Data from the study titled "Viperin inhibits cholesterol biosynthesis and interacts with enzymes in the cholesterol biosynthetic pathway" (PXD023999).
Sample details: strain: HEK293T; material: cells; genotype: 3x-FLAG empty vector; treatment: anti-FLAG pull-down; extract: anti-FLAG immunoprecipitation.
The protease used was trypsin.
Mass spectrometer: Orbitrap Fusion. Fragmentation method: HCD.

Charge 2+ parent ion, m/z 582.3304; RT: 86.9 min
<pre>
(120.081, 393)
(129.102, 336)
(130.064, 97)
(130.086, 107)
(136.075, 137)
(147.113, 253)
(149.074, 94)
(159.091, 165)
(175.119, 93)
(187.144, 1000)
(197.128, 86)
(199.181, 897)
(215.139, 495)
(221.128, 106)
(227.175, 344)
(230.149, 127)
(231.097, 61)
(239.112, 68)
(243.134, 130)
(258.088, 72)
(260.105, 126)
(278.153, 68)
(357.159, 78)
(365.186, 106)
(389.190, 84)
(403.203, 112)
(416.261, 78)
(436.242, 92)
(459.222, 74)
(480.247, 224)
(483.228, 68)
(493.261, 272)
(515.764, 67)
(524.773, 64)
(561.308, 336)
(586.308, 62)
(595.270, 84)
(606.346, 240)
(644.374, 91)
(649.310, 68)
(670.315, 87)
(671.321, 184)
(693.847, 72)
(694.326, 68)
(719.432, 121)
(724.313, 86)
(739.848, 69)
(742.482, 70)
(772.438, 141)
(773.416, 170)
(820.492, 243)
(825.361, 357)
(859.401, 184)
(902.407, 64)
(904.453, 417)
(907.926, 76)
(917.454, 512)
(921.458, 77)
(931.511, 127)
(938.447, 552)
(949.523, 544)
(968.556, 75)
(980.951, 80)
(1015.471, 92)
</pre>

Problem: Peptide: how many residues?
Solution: Residues: 11.

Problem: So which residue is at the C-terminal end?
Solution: Lysine, i.e. K.

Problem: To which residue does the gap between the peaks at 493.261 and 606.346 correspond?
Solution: The gap is 113.085, which matches leucine or isoleucine (L/I), residue mass 113.084.

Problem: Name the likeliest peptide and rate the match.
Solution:
1) TIETLLGSTTK 99%

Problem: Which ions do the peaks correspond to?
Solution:
a2: 187.144
y9: 949.523
b2: 215.139
y1-H2O: 129.102
y5: 493.261
y1: 147.113
y6: 606.346
y2-H2O: 230.149
y9-H2O: 931.511
y7: 719.432
y1-NH3: 130.086
y4: 436.242
b2-H2O: 197.128

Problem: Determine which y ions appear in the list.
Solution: y1, y4, y5, y6, y7 and y9.

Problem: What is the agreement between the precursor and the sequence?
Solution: Compared with the calculated m/z (582.3295), the error amounts to +1.5 ppm.

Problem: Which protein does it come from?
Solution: DNA polymerase epsilon subunit 2 (POLE2, P56282), residues 167 to 177.